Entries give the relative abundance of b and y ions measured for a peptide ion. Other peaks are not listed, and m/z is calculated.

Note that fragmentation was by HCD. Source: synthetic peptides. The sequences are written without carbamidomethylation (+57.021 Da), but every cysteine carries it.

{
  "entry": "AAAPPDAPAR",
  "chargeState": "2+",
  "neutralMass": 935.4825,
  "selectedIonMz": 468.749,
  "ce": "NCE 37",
  "mz_values": [626.326, 414.246, 362.193, 313.666, 143.081, 723.378, 529.273, 343.209, 214.119, 175.119, 794.416, 246.156, 865.453, 311.171],
  "intensity_values": [1.000, 0.779, 0.726, 0.579, 0.379, 0.318, 0.252, 0.108, 0.070, 0.070, 0.048, 0.005, 0.004, 0.004],
  "annotation": ["y6", "y4", "y7++", "y6++", "b2", "y7", "y5", "y3", "b3", "y1", "y8", "y2", "y9", "b4"]
}

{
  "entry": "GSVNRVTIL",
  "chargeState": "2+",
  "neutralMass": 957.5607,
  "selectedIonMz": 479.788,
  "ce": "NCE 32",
  "mz_values": [714.389, 132.102, 827.473, 715.446, 514.273, 245.186, 814.515, 613.342, 357.698, 145.061, 601.403, 257.640],
  "intensity_values": [1.000, 0.490, 0.423, 0.411, 0.307, 0.236, 0.203, 0.178, 0.088, 0.079, 0.067, 0.013],
  "annotation": ["b7", "y1", "b8", "y6", "b5", "y2", "y7", "b6", "b7++", "b2", "y5", "b5++"]
}

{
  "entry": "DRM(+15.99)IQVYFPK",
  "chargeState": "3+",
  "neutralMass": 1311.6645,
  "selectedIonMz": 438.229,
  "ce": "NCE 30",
  "mz_values": [244.166, 419.171, 532.255, 653.366, 554.297, 391.234, 660.313, 272.135, 210.089, 147.113, 330.660, 781.424, 759.382, 266.631, 277.652],
  "intensity_values": [1.000, 0.482, 0.437, 0.327, 0.307, 0.253, 0.229, 0.156, 0.141, 0.106, 0.067, 0.048, 0.046, 0.023, 0.016],
  "annotation": ["y2", "b3", "b4", "y5", "y4", "y3", "b5", "b2", "b3++", "y1", "b5++", "y6", "b6", "b4++", "y4++"]
}

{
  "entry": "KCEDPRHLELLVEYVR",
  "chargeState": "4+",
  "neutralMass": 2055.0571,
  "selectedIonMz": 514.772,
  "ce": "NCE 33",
  "mz_values": [566.293, 639.817, 533.202, 583.275, 665.362, 437.251, 175.119, 696.359, 274.187, 778.446, 333.184, 518.753, 389.185, 462.211, 289.133, 891.530, 745.893, 426.880, 510.790, 418.175, 508.628, 219.129, 346.171, 389.727, 446.269, 283.650],
  "intensity_values": [1.000, 0.774, 0.699, 0.670, 0.631, 0.558, 0.448, 0.274, 0.135, 0.120, 0.094, 0.072, 0.071, 0.070, 0.056, 0.034, 0.034, 0.033, 0.026, 0.018, 0.017, 0.017, 0.014, 0.013, 0.007, 0.005],
  "annotation": ["y4", "b10++", "b4", "b9++", "y5", "y3", "y1", "b11++", "y2", "y6", "y5++", "b8++", "b9+++", "b7++", "b2", "y7", "b12++", "b10+++", "y8++", "b3", "y12+++", "y3++", "b8+++", "y6++", "y7++", "y4++"]
}

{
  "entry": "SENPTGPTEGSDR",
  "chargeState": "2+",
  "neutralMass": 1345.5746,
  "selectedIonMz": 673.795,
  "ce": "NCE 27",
  "mz_values": [508.736, 1016.464, 565.757, 818.364, 761.342, 217.082, 331.125, 919.412, 434.199, 1130.507, 586.247, 529.225, 460.209, 563.242, 664.290, 175.119, 381.175, 428.178, 377.178, 409.686, 913.390, 784.347, 290.146],
  "intensity_values": [1.000, 0.839, 0.671, 0.496, 0.376, 0.318, 0.261, 0.188, 0.151, 0.097, 0.076, 0.051, 0.046, 0.044, 0.040, 0.039, 0.024, 0.023, 0.014, 0.014, 0.012, 0.010, 0.009],
  "annotation": ["y10++", "y10", "y11++", "y8", "y7", "b2", "b3", "y9", "y4", "y11", "b6", "b5", "y9++", "y5", "y6", "y1", "y7++", "b4", "y3", "y8++", "b9", "b8", "y2"]
}

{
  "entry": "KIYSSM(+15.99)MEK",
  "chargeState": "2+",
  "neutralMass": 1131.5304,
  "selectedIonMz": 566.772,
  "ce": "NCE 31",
  "mz_values": [891.359, 1004.443, 147.113, 728.295, 242.186, 641.263, 407.196, 986.432, 857.390, 276.155, 405.250, 446.183],
  "intensity_values": [1.000, 0.373, 0.294, 0.285, 0.153, 0.108, 0.053, 0.045, 0.045, 0.043, 0.042, 0.031],
  "annotation": ["y7", "y8", "y1", "y6", "b2", "y5", "y3", "b8", "b7", "y2", "b3", "y7++"]
}